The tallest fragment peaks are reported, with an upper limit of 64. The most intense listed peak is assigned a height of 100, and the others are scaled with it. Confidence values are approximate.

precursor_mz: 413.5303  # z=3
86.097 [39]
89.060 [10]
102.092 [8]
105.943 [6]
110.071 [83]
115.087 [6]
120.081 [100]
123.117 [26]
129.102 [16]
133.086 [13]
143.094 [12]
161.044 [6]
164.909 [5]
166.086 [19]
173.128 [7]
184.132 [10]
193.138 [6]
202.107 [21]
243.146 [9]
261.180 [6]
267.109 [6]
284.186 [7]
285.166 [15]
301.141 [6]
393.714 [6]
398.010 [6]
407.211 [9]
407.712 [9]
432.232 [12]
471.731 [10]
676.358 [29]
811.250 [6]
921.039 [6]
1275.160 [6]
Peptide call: RQFPFHEMF
Match probability: 99%
Competing matches: none
Modifications: none
Chemical formula: C59H79N15O13S
Mass error: -0.9 ppm
Intensity explained: 54%
Cleavages seen: 6 of 8
Ion assignments: 120.081 [imm F] | 110.071 [imm H] | 676.358 [b5] | 166.086 [y1] | 285.166 [b2] | 432.232 [b3] | 471.731 [b7^2+] | 407.712 [b6^2+ iso1] | 407.211 [b6^2+] | 267.109 [int. HE]

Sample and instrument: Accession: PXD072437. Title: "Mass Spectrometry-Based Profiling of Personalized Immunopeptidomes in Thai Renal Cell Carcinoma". Sample species: Homo sapiens. Conditions of this sample: material: kidney tumour tissue; clinical group: renal cell carcinoma; extract: HLA class I immunopeptides (W6/32 immunoprecipitation); fraction: 6. Peptides analyzed as is, no protease digest. Acquisition instrument: Q Exactive HF.